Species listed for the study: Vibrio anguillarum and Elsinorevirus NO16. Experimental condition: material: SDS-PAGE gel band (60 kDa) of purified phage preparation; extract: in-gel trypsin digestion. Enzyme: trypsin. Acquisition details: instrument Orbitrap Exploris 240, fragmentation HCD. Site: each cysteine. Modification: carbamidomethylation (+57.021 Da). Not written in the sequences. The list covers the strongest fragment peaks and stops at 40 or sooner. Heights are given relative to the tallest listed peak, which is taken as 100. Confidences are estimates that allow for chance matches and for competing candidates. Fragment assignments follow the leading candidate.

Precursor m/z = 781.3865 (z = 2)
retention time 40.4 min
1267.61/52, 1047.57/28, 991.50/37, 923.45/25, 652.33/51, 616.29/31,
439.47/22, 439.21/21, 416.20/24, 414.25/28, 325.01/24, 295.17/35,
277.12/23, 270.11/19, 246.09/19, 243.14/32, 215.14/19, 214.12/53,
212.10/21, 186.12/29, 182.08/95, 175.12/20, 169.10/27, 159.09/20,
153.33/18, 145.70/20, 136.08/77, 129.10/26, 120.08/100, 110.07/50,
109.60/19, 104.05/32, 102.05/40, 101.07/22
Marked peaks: 182.08: y1; 295.17: y2; 214.12: b2; 416.20: b4; 652.33: b6; 991.50: b9; 1267.61: b11; 186.12: a2; 215.14: internal LE-CO; 243.14: internal LE; 246.09: internal NM; 277.12: internal EF; 439.21: internal MAVH; 102.05: imm. E; 104.05: imm. M; 110.07: imm. H; 120.08: imm. F; 136.08: imm. Y
ID: VNMAVHPLEFELY
How sure: secure, 99%
Modifications: none
Molecular formula: C73H108N16O20S
Theoretical neutral mass: 1560.7647 Da
Share of listed intensity explained: 68%
Cleavages seen: 6 of 12
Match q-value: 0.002
Neutral mass: 1560.758 Da